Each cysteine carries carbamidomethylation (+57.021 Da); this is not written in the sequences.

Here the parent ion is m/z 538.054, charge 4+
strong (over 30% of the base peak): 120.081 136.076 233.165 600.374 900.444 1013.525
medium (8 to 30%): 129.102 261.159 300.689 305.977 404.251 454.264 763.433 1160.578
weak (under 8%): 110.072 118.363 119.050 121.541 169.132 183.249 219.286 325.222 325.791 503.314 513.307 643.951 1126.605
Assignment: FLGLTERDVELLYPVKEK
Certainty: 0.90
Elemental formula: C100H161N23O29
Monoisotopic mass: 2148.1831 Da
Matched intensity: 82%
Bond coverage: 6 of 17
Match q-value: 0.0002
Protein match: Epoxide hydrolase 1 (EPHX1, P07099)
Residues: 271-288
Taxon: Homo sapiens
Observed mass: 2148.187 Da
Residues the ladder does not order: F1-L2, G3-E10, K16-K18
Matched peaks: 120.081: imm(F), 136.076: imm(Y), 233.165: a2, 600.374: y5, 1013.525: b9-H2O, 129.102: y1-H2O, 763.433: y6, 300.689: y5++, 454.264: internal PVKE, 1160.578: b10, 404.251: y3, 261.159: b2, 503.314: y4, 325.222: internal PVK

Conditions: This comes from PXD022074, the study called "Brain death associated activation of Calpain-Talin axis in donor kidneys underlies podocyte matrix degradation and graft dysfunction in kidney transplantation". Organism of origin: Homo sapiens. Sample conditions: run type: fraction series; material: kidney cortex biopsy, pooled; fraction: gel slice 15. Digest: trypsin. Data were collected on Q Exactive HF.